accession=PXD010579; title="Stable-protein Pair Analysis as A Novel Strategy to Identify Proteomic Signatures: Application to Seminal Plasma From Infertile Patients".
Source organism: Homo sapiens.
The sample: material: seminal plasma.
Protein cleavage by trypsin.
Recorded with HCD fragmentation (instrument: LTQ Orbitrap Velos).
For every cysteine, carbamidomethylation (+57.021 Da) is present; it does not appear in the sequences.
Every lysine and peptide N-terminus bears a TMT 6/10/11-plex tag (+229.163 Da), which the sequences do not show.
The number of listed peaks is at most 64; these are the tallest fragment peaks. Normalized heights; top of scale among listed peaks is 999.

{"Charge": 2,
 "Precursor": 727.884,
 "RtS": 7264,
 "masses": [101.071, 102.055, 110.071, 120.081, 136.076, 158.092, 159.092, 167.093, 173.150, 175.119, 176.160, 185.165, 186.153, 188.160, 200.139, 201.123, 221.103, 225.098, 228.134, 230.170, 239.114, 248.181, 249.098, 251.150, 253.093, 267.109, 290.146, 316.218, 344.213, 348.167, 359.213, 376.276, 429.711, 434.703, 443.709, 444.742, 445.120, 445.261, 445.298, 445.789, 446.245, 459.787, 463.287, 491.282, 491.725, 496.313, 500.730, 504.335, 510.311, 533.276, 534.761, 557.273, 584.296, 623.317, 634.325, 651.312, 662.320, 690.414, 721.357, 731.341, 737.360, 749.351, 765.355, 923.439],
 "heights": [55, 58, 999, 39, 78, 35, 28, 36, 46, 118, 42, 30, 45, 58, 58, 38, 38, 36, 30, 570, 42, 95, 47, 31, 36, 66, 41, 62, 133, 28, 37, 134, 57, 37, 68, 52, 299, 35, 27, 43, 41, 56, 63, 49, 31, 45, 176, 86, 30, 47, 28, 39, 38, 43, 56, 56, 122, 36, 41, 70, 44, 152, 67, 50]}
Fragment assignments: 376.276 = y1 +K | 504.335 = y2 +Q | 690.414 = y3 +W | 344.213 = b1 +N | 491.282 = b2 +F | 651.312 = b3 +C | 765.355 = b4 +N | 316.218 = a1 | 463.287 = a2 | 623.317 = a3 | 737.360 = a4 | 101.071 = immonium Q | 120.081 = immonium F | 159.092 = immonium W | 230.170 = whole tag
Best match: NFCNWQK
Certainty: fairly confident, 95%
Lower-ranked matches: none
Modified residues: only the fixed ones
Matched intensity: 28%
Cleavages seen: 6 of 6
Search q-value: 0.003
From protein: A disintegrin and metalloproteinase with thrombospondin motifs 1 (ADAMTS1, Q9UHI8)
Location: 331-337
Residues whose order the peaks leave open: none